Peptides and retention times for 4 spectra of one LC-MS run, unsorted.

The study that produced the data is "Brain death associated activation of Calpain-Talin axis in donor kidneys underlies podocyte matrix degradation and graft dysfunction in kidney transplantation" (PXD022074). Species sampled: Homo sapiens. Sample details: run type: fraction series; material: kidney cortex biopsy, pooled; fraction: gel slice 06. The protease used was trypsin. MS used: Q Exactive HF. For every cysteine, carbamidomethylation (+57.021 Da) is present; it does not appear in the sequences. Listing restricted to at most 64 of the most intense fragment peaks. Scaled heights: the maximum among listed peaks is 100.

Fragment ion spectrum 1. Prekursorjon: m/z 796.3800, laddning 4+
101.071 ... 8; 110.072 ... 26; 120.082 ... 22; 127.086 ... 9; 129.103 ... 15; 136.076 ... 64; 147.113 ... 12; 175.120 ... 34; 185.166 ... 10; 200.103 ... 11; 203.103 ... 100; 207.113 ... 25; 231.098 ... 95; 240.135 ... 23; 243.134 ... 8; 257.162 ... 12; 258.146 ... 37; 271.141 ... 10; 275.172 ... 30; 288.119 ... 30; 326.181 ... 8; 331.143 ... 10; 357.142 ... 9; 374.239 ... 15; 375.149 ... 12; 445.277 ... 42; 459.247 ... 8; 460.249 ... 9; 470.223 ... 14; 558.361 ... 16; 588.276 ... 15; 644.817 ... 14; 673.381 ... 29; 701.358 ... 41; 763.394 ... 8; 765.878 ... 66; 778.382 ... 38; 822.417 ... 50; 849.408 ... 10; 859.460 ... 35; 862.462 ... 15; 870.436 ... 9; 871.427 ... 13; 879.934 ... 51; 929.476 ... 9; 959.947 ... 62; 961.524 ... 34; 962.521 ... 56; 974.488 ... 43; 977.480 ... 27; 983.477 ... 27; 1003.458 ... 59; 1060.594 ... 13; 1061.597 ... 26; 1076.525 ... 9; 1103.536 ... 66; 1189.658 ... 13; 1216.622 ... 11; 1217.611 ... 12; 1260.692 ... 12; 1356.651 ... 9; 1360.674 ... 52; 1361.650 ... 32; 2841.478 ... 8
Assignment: YAELRDTINTSCDIELLAACREEFHR 99%
What each peak is:
  110.072 immonium H
  120.082 immonium F
  136.076 immonium Y
  175.120 y1
  207.113 a2
  459.247 y3
  588.276 y9(2+)
  644.817 y10(2+)
  701.358 y11(2+)
  765.878 y12(2+)
  822.417 y13(2+)
  849.408 b7
  871.427 y14-NH3(2+)
  879.934 y14(2+)
  959.947 y15(2+)
  983.477 y24(3+)
  1003.458 y16(2+)
  1076.525 b9
Retention time: 54.2 min

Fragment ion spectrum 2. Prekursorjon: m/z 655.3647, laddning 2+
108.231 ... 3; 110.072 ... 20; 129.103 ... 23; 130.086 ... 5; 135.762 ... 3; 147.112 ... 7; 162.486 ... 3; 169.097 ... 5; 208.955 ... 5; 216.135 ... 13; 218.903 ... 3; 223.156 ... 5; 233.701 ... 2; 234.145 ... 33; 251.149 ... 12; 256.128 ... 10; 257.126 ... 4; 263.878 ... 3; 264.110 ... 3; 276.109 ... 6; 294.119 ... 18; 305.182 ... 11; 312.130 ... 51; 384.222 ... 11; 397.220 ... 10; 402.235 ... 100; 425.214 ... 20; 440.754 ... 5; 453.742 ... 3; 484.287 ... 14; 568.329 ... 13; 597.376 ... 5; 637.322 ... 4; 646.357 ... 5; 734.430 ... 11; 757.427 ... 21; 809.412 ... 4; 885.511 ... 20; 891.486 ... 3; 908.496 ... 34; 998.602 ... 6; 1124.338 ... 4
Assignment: SSHLKGQAVPASK 99%
What each peak is:
  110.072 immonium H
  129.103 y1-H2O
  130.086 y1-NH3
  147.112 y1
  169.097 internal PA
  216.135 y2-H2O
  223.156 internal HL-CO
  234.145 y2
  251.149 internal HL
  256.128 internal PAS
  257.126 internal GQA
  294.119 b3-H2O
  305.182 y3
  312.130 b3
  384.222 y4-H2O
  397.220 a4
  402.235 y4
  425.214 b4
  568.329 y11(2+)
  646.357 precursor-H2O(2+)
  757.427 y8
  885.511 y9
  908.496 b9
  998.602 y10
Retention time: 20.8 min

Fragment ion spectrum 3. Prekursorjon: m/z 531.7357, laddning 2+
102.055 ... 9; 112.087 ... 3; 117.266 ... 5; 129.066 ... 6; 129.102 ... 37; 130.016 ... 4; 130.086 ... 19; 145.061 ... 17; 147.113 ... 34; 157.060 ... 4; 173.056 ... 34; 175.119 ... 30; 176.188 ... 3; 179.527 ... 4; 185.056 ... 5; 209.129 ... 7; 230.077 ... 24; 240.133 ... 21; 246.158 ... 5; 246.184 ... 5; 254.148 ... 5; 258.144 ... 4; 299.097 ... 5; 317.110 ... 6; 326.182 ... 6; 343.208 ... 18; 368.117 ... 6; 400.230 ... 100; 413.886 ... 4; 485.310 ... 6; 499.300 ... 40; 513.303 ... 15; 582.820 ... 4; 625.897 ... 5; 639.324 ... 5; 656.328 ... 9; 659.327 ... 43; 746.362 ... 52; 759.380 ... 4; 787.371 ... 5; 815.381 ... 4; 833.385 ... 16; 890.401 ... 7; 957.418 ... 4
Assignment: DGGSSCVGPAR 99%
What each peak is:
  112.087 immonium R-NH3
  145.061 a2
  173.056 b2
  175.119 y1
  230.077 b3
  246.158 y2
  254.148 internal VGP
  299.097 b4-H2O
  317.110 b4
  326.182 y3-NH3
  343.208 y3
  400.230 y4
  499.300 y5
  659.327 y6
  746.362 y7
  815.381 y8-H2O
  833.385 y8
  890.401 y9
Retention time: 22.5 min

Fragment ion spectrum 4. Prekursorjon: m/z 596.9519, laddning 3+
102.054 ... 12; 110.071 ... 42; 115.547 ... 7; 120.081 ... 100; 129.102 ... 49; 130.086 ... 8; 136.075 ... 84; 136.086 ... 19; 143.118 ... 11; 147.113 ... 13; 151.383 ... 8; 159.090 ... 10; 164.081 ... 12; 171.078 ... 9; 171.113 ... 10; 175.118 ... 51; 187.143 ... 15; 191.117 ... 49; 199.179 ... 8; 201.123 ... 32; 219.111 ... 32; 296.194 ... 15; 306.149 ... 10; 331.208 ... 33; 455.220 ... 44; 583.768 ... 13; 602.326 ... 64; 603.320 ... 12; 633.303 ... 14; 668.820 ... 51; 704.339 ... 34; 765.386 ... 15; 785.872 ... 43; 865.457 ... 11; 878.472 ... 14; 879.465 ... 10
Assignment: AFYAAVAADCFRDGVR 99%
What each peak is:
  120.081 immonium F
  136.075 immonium Y
  143.118 internal AV-CO
  171.113 internal AV
  175.118 y1
  191.117 a2
  219.111 b2
  331.208 y3
  455.220 y7(2+)
  583.768 y10(2+)
  602.326 y5
  633.303 y11(2+)
  668.820 y12(2+)
  704.339 y13(2+)
  765.386 b8
  785.872 y14(2+)
Retention time: 49.1 min